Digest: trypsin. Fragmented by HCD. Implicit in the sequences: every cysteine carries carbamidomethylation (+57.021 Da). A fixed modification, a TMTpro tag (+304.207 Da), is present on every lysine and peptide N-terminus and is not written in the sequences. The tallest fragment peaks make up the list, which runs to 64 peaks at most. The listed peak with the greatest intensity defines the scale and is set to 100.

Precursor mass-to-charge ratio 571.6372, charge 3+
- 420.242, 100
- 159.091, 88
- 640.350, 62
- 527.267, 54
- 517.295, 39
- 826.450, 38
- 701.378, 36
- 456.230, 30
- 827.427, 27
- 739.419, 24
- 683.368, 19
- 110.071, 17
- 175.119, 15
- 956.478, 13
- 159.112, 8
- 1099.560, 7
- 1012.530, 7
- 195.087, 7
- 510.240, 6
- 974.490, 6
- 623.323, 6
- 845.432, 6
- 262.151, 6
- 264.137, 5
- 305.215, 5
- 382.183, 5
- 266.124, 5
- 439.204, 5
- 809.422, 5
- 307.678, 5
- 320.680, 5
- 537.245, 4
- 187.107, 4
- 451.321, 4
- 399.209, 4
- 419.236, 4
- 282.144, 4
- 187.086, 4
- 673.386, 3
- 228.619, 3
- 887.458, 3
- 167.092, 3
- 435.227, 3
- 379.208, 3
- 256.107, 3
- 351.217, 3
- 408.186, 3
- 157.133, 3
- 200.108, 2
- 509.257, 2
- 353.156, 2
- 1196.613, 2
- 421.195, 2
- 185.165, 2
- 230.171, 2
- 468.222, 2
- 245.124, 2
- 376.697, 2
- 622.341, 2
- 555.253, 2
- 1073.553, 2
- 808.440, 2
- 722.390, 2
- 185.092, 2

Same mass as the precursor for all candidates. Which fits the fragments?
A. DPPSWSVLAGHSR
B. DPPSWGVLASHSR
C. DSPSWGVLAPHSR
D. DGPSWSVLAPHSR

The answer is A. The number of matched b and y ions is 21 for A, 12 for B, 5 for C and 5 for D.

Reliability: 99%
Fragment annotation: b1 = 420.24; immonium W = 159.09; y6 = 640.35; y5 = 527.27; b2 = 517.30; y8 = 826.45; b4 = 701.38; y4 = 456.23; y7 = 739.42; b4-18 = 683.37; immonium H = 110.07; y1 = 175.12; b6-18 = 956.48; int SV-28 = 159.11; y10 = 1099.56; y9 = 1012.53; int GH = 195.09; y5-17 = 510.24; b6 = 974.49; y6-17 = 623.32; y2 = 262.15; y5^2+ = 264.14; tag ion = 305.22; y3-17 = 382.18; int AGH = 266.12; y4-17 = 439.20; y8-17 = 809.42; y6^2+ = 320.68; int SV = 187.11; y3 = 399.21; int PPS = 282.14; a4 = 673.39; y4^2+ = 228.62; b5 = 887.46; int GH-28 = 167.09; int LAGH = 379.21; y3^2+ = 200.11; y5-18 = 509.26; int AGHS = 353.16; y11 = 1196.61; int PPSW = 468.22; y2-17 = 245.12; y6-18 = 622.34; int PPSWS = 555.25; b7 = 1073.55; y8-18 = 808.44; y7-17 = 722.39; int PS = 185.09